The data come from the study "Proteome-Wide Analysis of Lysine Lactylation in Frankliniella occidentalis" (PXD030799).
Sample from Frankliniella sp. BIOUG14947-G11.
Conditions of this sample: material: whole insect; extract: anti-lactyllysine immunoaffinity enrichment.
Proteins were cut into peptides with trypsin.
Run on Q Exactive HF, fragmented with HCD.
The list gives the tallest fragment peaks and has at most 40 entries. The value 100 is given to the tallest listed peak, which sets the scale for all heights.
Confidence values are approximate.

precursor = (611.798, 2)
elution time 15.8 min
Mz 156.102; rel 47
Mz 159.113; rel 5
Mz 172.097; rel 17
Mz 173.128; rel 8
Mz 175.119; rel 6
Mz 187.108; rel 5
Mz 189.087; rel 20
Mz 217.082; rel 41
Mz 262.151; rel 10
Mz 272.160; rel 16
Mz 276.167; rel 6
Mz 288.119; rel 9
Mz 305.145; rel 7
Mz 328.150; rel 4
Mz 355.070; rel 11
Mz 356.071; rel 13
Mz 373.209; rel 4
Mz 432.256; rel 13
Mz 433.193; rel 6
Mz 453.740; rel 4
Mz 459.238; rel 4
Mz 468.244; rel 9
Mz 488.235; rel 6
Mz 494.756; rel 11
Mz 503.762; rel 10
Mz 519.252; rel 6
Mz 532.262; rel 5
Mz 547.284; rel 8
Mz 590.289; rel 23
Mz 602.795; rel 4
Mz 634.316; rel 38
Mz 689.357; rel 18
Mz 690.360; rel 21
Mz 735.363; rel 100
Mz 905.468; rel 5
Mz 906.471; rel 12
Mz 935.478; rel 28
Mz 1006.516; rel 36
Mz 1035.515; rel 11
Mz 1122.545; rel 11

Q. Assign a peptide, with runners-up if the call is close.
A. SEAK[+72.0211]TSDAVSR
Probability correct: 90%

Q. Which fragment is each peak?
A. 159.113: internal VS-CO | 175.119: y1 | 187.108: internal VS | 189.087: a2 | 217.082: b2 | 262.151: y2 | 272.160: internal AK[+72.0211] | 288.119: b3 | 373.209: internal AK[+72.0211]T | 432.256: y4 | 459.238: y8-H2O^2 | 468.244: y8^2 | 488.235: b4 | 494.756: y9-H2O^2 | 503.762: y9^2 | 547.284: y5 | 602.795: prec-H2O^2 | 634.316: y6 | 735.363: y7 | 935.478: y8 | 1006.516: y9

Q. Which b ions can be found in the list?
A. b2, b3 and b4.

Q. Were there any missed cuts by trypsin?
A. None were missed.

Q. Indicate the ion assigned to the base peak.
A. Peak at m/z 735.363, assigned y7: the last 7 residues (TSDAVSR), charge 1+.